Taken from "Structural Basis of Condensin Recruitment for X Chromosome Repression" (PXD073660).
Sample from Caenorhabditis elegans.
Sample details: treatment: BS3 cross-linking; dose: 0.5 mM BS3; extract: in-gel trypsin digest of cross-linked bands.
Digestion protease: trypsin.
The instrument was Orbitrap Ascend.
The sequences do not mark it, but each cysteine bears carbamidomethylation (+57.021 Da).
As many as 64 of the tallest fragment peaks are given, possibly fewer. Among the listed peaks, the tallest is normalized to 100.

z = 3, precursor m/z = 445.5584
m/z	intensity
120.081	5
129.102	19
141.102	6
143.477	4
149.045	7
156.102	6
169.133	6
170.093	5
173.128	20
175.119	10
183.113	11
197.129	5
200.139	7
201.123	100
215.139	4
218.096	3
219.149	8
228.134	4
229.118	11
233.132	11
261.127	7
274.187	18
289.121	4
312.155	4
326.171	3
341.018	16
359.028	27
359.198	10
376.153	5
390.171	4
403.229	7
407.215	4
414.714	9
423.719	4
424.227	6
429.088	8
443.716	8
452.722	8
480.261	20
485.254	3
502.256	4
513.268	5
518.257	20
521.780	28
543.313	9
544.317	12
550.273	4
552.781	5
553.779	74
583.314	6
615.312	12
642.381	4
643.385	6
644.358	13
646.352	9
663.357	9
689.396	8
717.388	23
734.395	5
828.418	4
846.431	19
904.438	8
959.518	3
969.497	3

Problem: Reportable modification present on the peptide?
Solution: Modified: yes (oxidation on M3).

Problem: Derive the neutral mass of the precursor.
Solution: 1333.653 Da, found by subtracting 1.00728 from the m/z and multiplying the difference by 3.

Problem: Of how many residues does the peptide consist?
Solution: The peptide has 11 residues.

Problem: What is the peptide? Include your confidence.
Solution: DIM[+15.9949]LEAKDEVR
Confidence: near certain, 99%
Competing matches: none close

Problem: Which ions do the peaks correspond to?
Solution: y1 at 175.119, y2 at 274.187, y3 at 403.229, y4 at 518.257, y5 at 646.352, y6 at 717.388, y6(2+) at 359.198, y7 at 846.431, y7(2+) at 423.719, y8 at 959.518, y8(2+) at 480.261, y9(2+) at 553.779, y10(3+) at 407.215, b2 at 229.118, b3 at 376.153, y7-18 at 828.418, y7-18(2+) at 414.714, y9-64(2+) at 521.780, b3-64 at 312.155, a2 at 201.123, precursor-64(3+) at 424.227, internal-AK at 200.139, internal-IM[+15.9949]-28 at 233.132, internal-IM[+15.9949] at 261.127, internal-M[+15.9949]LE at 390.171